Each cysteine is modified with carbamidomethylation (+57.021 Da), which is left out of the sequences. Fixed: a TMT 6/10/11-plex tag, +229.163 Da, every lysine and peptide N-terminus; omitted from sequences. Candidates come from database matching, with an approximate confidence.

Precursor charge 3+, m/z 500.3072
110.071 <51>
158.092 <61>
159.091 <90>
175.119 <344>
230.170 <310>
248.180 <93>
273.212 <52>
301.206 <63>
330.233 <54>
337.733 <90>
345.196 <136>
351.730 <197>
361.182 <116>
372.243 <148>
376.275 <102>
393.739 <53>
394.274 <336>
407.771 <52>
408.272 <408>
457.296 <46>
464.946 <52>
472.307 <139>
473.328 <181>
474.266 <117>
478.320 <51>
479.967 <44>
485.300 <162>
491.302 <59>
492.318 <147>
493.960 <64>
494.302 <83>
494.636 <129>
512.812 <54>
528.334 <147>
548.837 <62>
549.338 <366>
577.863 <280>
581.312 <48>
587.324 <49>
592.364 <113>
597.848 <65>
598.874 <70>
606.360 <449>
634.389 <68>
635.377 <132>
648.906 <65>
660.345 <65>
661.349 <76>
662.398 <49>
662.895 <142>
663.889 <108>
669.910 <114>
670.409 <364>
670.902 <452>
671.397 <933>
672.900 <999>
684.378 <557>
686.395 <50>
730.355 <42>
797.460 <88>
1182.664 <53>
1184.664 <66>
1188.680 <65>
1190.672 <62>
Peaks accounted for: y1+ (175.119), y5+ (587.324), y6+ (684.378), y7+ (797.460), y8++ (577.863), b1+ (345.196), b2++ (351.730), b3++ (408.272), b5++ (492.318), b6++ (549.338), b7++ (606.360), b8++ (662.895), y1-NH3+ (158.092), b7-NH3++ (597.848), precursor-H2O+++ (494.302), precursor-NH3+++ (494.636), cleaved tag (230.170)
Best match: DKIPANNLR (prob. 0.99)
Molecular formula: C60[13C]8H117N17[15N]2O18; Calculated monoisotopic mass: 1497.9033 Da; Bonds covered: 8 of 8; Source protein: Uncharacterized protein (CTHT_0055930, G0SC49); Location: 214-222; Residues the ladder does not order: none

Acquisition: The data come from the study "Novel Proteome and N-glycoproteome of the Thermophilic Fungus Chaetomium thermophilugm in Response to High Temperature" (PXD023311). Material from Thermochaetoides thermophila was analysed. Sample conditions: strain: CGMCC 3.17990; material: mycelium; medium: CCM medium; time: 3 days growth; temperature: 30, 50 and 55 °C mixed in one TMT set; fraction: 14. Cleaved with trypsin. Acquisition details: instrument Q Exactive Plus, fragmentation HCD.